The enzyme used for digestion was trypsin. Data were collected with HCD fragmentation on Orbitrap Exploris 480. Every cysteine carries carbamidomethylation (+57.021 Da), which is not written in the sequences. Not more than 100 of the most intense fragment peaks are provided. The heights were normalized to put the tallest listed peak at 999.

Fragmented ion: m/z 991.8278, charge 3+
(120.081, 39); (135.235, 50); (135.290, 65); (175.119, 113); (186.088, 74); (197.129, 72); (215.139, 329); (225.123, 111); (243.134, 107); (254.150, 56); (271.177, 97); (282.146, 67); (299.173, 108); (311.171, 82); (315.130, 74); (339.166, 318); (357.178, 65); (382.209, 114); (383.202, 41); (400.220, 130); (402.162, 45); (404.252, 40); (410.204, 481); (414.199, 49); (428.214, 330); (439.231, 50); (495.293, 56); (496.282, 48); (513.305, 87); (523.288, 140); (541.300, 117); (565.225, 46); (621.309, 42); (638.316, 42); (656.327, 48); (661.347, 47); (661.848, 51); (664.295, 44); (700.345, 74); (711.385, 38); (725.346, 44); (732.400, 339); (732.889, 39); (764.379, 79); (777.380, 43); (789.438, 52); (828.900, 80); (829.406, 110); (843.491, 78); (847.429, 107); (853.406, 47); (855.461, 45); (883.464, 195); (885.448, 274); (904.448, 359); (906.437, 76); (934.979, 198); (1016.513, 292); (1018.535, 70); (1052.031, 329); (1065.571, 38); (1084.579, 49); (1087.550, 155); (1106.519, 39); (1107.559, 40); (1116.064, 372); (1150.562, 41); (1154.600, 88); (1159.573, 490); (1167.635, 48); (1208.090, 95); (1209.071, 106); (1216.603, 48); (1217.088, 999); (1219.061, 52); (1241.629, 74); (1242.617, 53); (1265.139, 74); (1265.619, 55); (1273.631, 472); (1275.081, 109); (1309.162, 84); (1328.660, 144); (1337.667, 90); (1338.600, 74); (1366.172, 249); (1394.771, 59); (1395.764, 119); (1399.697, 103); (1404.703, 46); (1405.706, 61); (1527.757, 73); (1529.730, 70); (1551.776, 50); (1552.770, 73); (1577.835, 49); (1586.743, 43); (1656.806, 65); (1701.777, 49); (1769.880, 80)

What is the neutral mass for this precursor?
Computed: 2972.462 Da. Method: (m/z − 1.00728) × 3.

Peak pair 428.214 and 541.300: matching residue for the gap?
The observed gap, 113.086, agrees with the residue mass of leucine or isoleucine (L/I), 113.084.

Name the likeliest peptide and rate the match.
ELGGAIDSGAAYVLEQASSHIGN(+0.98)STQAAVR (almost certain, 99%)

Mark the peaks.
* 175.119 = y1
* 732.400 = y7
* 847.429 = y8
* 904.448 = y9
* 1154.600 = y11
* 1241.629 = y12
* 1328.660 = y13
* 1399.697 = y14
* 700.345 = y14++
* 1527.757 = y15
* 764.379 = y15++
* 1656.806 = y16
* 828.900 = y16++
* 1769.880 = y17
* 885.448 = y17++
* 934.979 = y18++
* 1016.513 = y19++
* 1052.031 = y20++
* 1087.550 = y21++
* 1116.064 = y22++
* 1159.573 = y23++
* 1217.088 = y24++
* 1273.631 = y25++
* 1309.162 = y26++
* 1337.667 = y27++
* 1366.172 = y28++
* 243.134 = b2
* 357.178 = b4
* 428.214 = b5
* 541.300 = b6
* 656.327 = b7
* 1150.562 = y23-H2O++
* 1208.090 = y24-H2O++
* 225.123 = b2-H2O
* 282.146 = b3-H2O
* 339.166 = b4-H2O
* 410.204 = b5-H2O
* 523.288 = b6-H2O
* 638.316 = b7-H2O
* 725.346 = b8-H2O
* 853.406 = b10-H2O
* 215.139 = a2
* 400.220 = a5
* 513.305 = a6
* 186.088 = internal GGA
* 299.173 = internal LGGA
* 829.406 = y16++ 13C

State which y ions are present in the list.
y1, y7, y8, y9, y11, y12, y13, y14, y15, y16, y17, y18, y19, y20, y21, y22, y23, y24, y25, y26, y27 and y28.

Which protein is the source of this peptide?
Atlastin-3 (Atl3, Q91YH5), residues 498 to 527.

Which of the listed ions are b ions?
b2, b4, b5, b6 and b7.

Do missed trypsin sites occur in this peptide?
No site was missed.